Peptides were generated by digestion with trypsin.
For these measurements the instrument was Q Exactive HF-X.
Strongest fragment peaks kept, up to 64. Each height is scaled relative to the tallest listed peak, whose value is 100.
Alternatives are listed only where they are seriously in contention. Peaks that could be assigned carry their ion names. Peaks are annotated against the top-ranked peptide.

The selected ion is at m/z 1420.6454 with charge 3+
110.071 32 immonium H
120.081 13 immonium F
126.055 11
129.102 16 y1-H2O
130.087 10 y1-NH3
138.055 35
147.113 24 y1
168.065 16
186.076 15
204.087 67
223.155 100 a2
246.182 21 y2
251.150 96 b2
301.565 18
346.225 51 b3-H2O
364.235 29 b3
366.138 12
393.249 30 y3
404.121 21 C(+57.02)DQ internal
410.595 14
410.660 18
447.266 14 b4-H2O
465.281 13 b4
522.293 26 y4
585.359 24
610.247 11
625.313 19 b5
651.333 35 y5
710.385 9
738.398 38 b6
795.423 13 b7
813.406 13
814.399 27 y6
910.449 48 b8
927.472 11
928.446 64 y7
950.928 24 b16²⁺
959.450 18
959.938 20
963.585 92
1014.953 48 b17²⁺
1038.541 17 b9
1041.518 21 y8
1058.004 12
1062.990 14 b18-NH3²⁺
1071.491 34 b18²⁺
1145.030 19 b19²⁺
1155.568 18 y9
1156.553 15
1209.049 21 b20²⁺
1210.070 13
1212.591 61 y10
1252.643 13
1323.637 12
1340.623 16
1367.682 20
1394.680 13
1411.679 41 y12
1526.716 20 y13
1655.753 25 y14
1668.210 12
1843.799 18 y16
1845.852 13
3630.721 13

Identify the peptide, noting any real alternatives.
1. HILTC(+57.02)LGDKLTDEEC(+57.02)DQLFQGMEDAQGNINYEEFVK: 0.99

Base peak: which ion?
The peak at m/z 223.155 comes from a2, that is, the first 2 residues (HI), charge 1+, minus CO.

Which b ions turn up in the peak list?
b2, b3, b4, b5, b6, b7, b8, b9, b16, b17, b18, b19 and b20.

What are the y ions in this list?
y1, y2, y3, y4, y5, y6, y7, y8, y9, y10, y12, y13, y14 and y16.

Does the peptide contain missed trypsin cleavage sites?
Count: 1. Location: after K9.